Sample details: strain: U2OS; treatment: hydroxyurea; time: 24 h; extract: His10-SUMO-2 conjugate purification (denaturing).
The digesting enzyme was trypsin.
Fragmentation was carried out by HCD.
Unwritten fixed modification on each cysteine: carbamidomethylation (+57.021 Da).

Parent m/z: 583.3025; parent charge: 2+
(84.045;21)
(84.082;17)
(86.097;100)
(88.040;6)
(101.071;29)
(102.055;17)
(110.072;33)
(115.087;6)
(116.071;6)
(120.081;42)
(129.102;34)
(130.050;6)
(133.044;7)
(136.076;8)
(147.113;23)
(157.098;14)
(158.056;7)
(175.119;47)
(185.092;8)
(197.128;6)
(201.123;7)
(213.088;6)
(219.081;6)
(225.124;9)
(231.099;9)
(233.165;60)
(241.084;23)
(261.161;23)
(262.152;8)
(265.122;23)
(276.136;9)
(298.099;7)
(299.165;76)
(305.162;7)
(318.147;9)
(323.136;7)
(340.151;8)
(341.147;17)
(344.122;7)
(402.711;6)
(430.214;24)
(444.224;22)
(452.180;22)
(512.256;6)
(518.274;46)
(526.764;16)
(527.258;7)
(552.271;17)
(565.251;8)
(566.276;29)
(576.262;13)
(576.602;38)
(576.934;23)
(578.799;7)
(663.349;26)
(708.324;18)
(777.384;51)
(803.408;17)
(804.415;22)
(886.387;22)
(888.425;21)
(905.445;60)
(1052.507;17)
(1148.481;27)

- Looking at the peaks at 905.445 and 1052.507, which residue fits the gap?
  Observed difference: 147.062. Matching residue: phenylalanine (F). Residue mass: 147.068.

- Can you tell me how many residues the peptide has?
  Residues: 10.

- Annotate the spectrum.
  84.045 [Q-NH3 immonium]; 86.097 [L/I immonium]; 101.071 [Q immonium]; 120.081 [F immonium]; 175.119 [y1]; 233.165 [a2]; 261.161 [b2]; 262.152 [y2]; 444.224 [y8-H2O++]; 526.764 [y9++]; 663.349 [y6]; 777.384 [y7]; 888.425 [y8-NH3]; 905.445 [y8]; 1052.507 [y9]

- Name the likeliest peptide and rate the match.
  IFQNSSNLSR
Posterior probability: 99%

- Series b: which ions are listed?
  b2.

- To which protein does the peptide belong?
  PR domain zinc finger protein 15 (PRDM15, P57071), residues 380 to 389.

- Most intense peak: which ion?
  Peak m/z 86.097 -> L/I immonium: the immonium ion of leucine or isoleucine.